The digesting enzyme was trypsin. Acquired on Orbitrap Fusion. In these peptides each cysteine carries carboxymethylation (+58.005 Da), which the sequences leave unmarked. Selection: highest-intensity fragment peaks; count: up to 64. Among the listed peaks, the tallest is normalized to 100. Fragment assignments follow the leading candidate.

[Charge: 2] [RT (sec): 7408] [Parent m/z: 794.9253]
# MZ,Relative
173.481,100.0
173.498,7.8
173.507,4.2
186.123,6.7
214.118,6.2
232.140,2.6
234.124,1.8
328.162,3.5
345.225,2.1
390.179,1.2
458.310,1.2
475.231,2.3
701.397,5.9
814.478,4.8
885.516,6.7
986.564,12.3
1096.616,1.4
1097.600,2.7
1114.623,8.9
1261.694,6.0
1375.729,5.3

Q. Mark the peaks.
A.
* 232.140 = y2
* 345.225 = y3
* 458.310 = y4
* 701.397 = y6
* 814.478 = y7
* 885.516 = y8
* 986.564 = y9
* 1114.623 = y10
* 1261.694 = y11
* 1375.729 = y12
* 214.118 = b2
* 328.162 = b3
* 475.231 = b4
* 1096.616 = y10-H2O
* 1097.600 = y10-NH3
* 186.123 = a2
* 390.179 = internal-NFQ

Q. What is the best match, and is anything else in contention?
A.
* NVNFQTAINEILGR - confident, 99%

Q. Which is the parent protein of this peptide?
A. C4a anaphylatoxin (A0A8D1JAI8), residues 679 to 692 (other genes whose proteins hold it: 38).

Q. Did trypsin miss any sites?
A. No missed cleavages.

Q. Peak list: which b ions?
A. b2, b3 and b4.